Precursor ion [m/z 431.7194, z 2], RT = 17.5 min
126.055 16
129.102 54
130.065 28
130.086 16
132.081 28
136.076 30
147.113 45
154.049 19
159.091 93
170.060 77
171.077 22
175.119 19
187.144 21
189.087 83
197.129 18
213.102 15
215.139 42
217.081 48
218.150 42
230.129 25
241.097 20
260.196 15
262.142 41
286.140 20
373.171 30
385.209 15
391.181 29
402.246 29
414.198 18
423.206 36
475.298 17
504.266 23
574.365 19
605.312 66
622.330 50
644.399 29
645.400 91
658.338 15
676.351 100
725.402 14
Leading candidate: WATIEDK
Certainty: very high
Theoretical neutral mass: 861.4232 Da; Mass error: +1.2 ppm; Matched intensity: 40%; From protein: Glycoside hydrolase family 2 sugar binding (Amuc_0290, B2UMS6); Species: Akkermansia muciniphila; Precursor neutral mass: 861.424 Da
Identified fragments: y1 (147.113); y2 (262.142); y3 (391.181); y4 (504.266); y5 (605.312); y6 (676.351); y1-18 (129.102); y1-17 (130.086); y3-18 (373.171); y6-18 (658.338); a2 (230.129); parent-17^2 (423.206); imm(W) (159.091)

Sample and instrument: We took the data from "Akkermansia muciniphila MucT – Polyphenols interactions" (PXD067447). Sampled organism(s): Akkermansia muciniphila ATCC BAA-835. Experimental condition: strain: MucT (ATCC BAA-835); material: cells; medium: basal medium; treatment: vehicle control; time: 21 h. The protein sample was treated with trypsin for digestion. Which instrument and fragmentation? Orbitrap Exploris 480 and HCD.